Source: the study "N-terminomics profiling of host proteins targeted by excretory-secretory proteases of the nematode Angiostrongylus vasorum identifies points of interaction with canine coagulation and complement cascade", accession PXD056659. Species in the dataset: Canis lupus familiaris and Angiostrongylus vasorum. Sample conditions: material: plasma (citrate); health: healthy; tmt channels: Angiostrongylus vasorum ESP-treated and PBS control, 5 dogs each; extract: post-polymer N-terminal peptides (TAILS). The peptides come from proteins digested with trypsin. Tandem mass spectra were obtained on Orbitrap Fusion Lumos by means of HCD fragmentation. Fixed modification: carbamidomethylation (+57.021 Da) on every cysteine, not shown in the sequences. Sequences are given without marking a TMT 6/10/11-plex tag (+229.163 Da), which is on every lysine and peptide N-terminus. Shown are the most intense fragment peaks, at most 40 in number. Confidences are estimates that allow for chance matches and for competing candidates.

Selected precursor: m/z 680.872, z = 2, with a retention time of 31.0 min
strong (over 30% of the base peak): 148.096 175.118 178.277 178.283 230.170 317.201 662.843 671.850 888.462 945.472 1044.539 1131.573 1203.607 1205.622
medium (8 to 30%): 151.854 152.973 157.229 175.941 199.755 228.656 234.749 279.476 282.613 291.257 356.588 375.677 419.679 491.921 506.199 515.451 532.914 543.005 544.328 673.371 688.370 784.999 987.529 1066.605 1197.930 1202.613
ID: SVQESQVAQR (99%)
Monoisotopic mass: 1359.7309 Da | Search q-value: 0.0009 | Neutral mass: 1359.729 Da | Residues whose order the peaks leave open: S5-Q6, A8-Q9
Identified fragments: y1 (175.118), y6 (688.370), y8 (945.472), y9 (1044.539), b1 (317.201), b3 (544.328), b4 (673.371), b6 (888.462), b7 (987.529), whole tag (230.170)